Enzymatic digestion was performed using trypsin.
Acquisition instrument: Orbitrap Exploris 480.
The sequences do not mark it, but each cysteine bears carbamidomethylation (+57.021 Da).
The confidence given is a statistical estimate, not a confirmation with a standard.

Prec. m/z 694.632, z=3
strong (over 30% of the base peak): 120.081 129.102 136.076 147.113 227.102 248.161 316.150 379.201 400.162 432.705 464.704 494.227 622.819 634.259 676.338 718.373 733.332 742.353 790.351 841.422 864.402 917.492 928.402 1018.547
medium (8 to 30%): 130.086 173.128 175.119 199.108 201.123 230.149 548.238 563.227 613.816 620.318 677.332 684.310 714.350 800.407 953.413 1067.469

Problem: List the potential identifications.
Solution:
- DFHYAVGYNSPM(ox)TM(ox)FNR (99%)

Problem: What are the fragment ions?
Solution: F immonium (120.08), Y immonium (136.08), y1 (175.12), b3 (400.16), y7-CH4SO^2+ (432.71), y7^2+ (464.70), b4 (563.23), y5-CH4SO (620.32), b5 (634.26), y5 (684.31), b6 (733.33), b7 (790.35), y7-CH4SO (864.40), y7 (928.40), b8 (953.41), b9 (1067.47)

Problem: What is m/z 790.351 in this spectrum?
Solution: For m/z 790.351, the assignment is b7: the first 7 residues (DFHYAVG), charge 1+.